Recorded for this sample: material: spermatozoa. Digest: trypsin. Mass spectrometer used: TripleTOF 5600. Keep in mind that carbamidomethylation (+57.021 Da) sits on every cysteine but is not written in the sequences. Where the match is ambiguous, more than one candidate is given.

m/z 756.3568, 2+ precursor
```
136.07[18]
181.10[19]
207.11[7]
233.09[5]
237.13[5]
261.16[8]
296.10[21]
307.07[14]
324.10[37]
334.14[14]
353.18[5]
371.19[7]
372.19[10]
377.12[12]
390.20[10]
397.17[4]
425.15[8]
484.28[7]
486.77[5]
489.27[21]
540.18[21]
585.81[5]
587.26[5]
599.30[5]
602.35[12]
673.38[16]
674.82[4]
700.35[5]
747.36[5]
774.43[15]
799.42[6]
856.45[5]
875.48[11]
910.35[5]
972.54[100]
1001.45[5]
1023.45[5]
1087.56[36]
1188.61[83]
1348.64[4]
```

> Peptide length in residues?
Its length is 13 residues.

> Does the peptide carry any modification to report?
None.

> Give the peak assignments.
* 261.16 = y2
* 390.20 = y3
* 489.27 = y4
* 602.35 = y5
* 673.38 = y6
* 774.43 = y7
* 875.48 = y8
* 972.54 = y9
* 486.77 = y9(2+)
* 1087.56 = y10
* 1188.61 = y11
* 1348.64 = y12
* 674.82 = y12(2+)
* 324.10 = b2
* 425.15 = b3
* 540.18 = b4
* 910.35 = b8
* 1023.45 = b9
* 372.19 = y3-H2O
* 585.81 = y11-H2O(2+)
* 296.10 = a2
* 747.36 = precursor-H2O(2+)
* 371.19 = internal-PTTA
* 377.12 = internal-CTD
* 484.28 = internal-PTTAI
* 136.07 = Y immonium

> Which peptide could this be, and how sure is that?
YCTDPTTAIVENK (confident, 99%)

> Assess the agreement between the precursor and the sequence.
Compared with the calculated m/z (756.3560), the error amounts to +1.1 ppm.